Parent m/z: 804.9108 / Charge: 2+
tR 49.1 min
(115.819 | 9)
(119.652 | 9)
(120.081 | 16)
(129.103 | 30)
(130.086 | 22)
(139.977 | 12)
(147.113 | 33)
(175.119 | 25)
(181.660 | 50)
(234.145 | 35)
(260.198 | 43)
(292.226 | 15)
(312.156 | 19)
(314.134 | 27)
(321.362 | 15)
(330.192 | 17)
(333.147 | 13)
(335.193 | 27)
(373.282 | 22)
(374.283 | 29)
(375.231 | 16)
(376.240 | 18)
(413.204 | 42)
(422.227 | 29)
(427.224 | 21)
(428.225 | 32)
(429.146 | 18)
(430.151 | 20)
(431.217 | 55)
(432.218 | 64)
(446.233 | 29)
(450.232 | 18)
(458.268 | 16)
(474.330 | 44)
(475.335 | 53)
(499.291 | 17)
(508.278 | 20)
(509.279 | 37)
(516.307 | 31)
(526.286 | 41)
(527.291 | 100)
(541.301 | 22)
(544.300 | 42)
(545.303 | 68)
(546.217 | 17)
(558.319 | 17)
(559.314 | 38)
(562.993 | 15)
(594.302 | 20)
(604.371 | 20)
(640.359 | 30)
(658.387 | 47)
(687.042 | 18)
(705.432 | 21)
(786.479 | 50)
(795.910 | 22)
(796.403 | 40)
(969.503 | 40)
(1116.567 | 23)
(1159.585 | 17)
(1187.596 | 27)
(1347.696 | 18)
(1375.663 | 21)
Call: AGNPNRPYVFASTSK
Probability: 90%
Modifications: none
Elemental formula: C71H109N21O22
Error: +0.9 ppm
Matched intensity: 21%
Cleavages seen: 6 of 14
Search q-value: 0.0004
Taxon: Mycobacterium tuberculosis
What each peak is:
147.113  y1
234.145  y2
335.193  y3
422.227  y4
969.503  b9
1116.567  b10
1187.596  b11
594.302  b11++
1375.663  b13
129.103  y1-H2O
130.086  y1-NH3
795.910  precursor-H2O++
796.403  precursor-NH3++
120.081  imm(F)

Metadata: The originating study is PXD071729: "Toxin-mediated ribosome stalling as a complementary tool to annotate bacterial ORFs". Sample species: Mycobacterium tuberculosis H37Rv. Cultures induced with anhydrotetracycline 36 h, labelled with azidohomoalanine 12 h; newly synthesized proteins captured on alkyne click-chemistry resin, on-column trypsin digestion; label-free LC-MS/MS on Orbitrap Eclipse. Proteins were subjected to digestion with trypsin. Instrument = Orbitrap Eclipse.